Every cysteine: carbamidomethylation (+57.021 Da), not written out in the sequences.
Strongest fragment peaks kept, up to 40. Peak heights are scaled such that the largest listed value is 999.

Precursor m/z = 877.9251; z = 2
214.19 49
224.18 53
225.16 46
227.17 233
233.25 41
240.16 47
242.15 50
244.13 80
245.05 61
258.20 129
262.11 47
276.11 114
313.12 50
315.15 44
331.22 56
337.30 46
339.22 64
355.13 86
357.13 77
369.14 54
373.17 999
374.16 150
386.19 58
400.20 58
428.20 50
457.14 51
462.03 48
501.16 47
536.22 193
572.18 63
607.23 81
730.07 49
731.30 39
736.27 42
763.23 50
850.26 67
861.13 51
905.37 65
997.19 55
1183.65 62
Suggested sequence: KLDAGSWFNEAYPEK
Confidence: secure, 99%
Other candidates: none
Chemical formula: C81H115N19O25 | Calculated mass: 1753.8312 Da | Precursor mass error: +2.6 ppm | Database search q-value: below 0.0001 | Protein match: Glycerophosphodiester phosphodiesterase (glpQ, P37965) | Protein's organism: Bacillus subtilis | Precursor neutral mass: 1753.836 Da | Residues whose order the peaks leave open: K1-L2, G5-S6, W7-F8, E14-K15
Ions assigned:
214.19,a2
224.18,b2-H2O
242.15,b2
258.20,y2-H2O
276.11,y2
339.22,b3-H2O
355.13,y3-H2O
357.13,b3
373.17,y3
374.16,y3 iso1
400.20,a4
428.20,b4
457.14,a5
536.22,y4
572.18,b6
607.23,y5
736.27,y6
850.26,y7
905.37,b8

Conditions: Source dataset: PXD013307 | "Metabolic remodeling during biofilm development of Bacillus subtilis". The sample comes from Bacillus subtilis subsp. subtilis NCIB 3610 = ATCC 6051 = DSM 10. The sample: strain: NCIB 3610; material: pellicle biofilm cells; time: 32 h. Proteins were proteolysed with trypsin. Method used for fragmentation: HCD. Fragment masses are of low resolution, good to about 0.5 m/z.